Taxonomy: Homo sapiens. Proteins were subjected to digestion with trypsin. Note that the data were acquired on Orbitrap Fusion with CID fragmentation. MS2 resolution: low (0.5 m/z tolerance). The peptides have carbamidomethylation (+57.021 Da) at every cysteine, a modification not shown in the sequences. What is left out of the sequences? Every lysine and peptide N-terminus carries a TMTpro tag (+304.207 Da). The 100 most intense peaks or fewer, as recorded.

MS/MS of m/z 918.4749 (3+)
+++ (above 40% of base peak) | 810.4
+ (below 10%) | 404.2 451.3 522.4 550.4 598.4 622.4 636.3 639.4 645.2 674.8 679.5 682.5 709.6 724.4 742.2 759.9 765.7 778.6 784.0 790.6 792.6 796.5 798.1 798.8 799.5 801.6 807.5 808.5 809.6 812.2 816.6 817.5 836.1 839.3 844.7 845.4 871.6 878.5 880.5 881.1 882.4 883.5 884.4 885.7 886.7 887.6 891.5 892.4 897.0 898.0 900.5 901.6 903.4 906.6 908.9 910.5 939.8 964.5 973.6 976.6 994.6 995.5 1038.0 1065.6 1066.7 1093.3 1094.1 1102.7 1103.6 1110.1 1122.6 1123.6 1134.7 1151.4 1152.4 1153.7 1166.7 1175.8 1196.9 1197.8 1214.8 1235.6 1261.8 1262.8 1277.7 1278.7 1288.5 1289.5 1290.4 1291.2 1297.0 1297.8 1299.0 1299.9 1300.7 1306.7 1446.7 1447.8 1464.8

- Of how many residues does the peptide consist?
  Its length is 21 residues.

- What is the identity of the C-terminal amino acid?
  K, lysine.

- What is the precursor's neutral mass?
  The calculation (m/z − 1.00728) × 3 returns 2752.403 Da.

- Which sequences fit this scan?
  VMSSSNPDLAGTHSAADEEVK (firm)

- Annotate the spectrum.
  808.5 [y4] | 809.6 [y4 isotope] | 816.6 [y13(2+)] | 973.6 [b17(2+)] | 1102.7 [b19(2+)] | 1122.6 [b8] | 1123.6 [b8 isotope]

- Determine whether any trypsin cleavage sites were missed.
  No missed cleavages.

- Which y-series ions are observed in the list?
  y4 and y13.

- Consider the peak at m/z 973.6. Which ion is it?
  At m/z 973.6: b17(2+), corresponding to the first 17 residues (VMSSSNPDLAGTHSAAD), charge 2+.